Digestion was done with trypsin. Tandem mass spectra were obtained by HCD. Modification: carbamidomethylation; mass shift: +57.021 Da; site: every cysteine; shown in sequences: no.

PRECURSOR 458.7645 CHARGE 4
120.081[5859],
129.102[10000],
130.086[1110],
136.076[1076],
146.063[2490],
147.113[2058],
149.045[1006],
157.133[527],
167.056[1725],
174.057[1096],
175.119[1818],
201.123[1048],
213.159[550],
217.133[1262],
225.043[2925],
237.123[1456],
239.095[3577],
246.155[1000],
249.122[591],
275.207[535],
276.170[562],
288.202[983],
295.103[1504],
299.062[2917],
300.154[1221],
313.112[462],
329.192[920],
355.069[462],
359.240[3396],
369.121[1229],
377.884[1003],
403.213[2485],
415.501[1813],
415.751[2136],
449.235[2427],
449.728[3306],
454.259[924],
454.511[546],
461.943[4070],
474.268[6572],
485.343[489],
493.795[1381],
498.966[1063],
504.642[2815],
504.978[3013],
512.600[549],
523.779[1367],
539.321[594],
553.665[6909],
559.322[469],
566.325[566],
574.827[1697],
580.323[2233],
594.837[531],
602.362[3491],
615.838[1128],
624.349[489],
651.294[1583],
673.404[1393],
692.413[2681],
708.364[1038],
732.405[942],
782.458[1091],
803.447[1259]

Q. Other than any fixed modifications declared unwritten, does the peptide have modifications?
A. Yes. Present: acetylation on the N-terminus.

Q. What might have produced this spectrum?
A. {"(ac)-MFKGKRGAQLAKDIAR": "99%"}

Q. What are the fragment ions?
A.
175.119,y1 +R
246.155,y2 +A
359.240,y3 +I
474.268,y4 +D
602.362,y5 +K
673.404,y6 +A
692.413,y13^2
461.943,y13^3
504.642,y14^3 +K
553.665,y15^3 +F
415.501,y15^4
174.057,b1 +(ac)-M
523.779,b9^2
580.323,b10^2 +L
615.838,b11^2 +A
146.063,a1
454.259,parent-H2O^4
454.511,parent-NH3^4
276.170,internal-FK
300.154,internal-DIA
120.081,immonium F
415.751,y15^4 isotope
504.978,y14^3 isotope